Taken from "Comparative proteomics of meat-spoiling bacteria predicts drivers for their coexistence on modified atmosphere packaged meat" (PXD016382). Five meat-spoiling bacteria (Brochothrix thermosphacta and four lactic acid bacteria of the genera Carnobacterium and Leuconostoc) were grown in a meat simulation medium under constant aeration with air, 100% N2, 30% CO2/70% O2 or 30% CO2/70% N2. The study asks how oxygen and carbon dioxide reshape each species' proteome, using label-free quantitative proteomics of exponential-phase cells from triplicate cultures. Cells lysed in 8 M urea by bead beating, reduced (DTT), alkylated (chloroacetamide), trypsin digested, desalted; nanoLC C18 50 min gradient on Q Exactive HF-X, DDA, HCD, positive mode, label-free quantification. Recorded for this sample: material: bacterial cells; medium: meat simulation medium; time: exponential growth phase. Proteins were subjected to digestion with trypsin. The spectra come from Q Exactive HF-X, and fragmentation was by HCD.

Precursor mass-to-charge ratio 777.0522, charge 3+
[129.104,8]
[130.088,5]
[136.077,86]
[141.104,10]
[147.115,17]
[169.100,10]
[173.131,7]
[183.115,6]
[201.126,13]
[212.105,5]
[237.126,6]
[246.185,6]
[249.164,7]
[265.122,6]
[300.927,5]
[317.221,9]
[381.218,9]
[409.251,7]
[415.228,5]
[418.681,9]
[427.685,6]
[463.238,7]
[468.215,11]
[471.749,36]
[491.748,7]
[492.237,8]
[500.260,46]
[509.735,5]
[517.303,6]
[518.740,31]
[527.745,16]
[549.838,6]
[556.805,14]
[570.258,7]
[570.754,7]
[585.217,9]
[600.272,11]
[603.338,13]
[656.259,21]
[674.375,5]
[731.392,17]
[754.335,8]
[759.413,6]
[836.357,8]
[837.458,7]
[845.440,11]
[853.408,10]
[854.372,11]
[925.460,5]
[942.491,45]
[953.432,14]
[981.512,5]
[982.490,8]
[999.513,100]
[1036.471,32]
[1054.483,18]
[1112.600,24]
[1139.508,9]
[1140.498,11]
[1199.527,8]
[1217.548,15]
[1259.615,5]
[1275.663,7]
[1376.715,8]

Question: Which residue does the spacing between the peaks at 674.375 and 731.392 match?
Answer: The gap equals 57.017 and corresponds to glycine (G), which has a residue mass of 57.021.

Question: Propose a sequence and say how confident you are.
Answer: APEDDQPTVTYIGPNGAGHYVK
Estimated probability: 0.98

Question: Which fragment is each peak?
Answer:
- y1, 147.115
- y2, 246.185
- y3, 409.251
- y5, 603.338
- y6, 674.375
- y7, 731.392
- y8, 845.440
- y9, 942.491
- y9++, 471.749
- y10, 999.513
- y10++, 500.260
- y11, 1112.600
- y11++, 556.805
- y12, 1275.663
- y13, 1376.715
- b2, 169.100
- b6, 656.259
- b8, 854.372
- b9, 953.432
- b10, 1054.483
- b11, 1217.548
- y1-H2O, 129.104
- y1-NH3, 130.088
- y9-NH3, 925.460
- y9-NH3++, 463.238
- y10-NH3, 982.490
- y10-NH3++, 491.748
- b8-H2O, 836.357
- b10-H2O, 1036.471
- b11-H2O, 1199.527
- a2, 141.104
- int. TV-CO, 173.131
- int. TV-H2O, 183.115
- int. TV, 201.126
- int. PN, 212.105
- int. TY-CO, 237.126
- int. TY, 265.122
- Y immonium, 136.077

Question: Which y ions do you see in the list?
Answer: y1, y2, y3, y5, y6, y7, y8, y9, y10, y11, y12 and y13.

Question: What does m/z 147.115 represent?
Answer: The peak at m/z 147.115 belongs to y1, i.e. the last residue (K), charge 1+.

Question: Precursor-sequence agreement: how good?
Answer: The calculated m/z comes out at 777.0414, for an error of +14.0 ppm.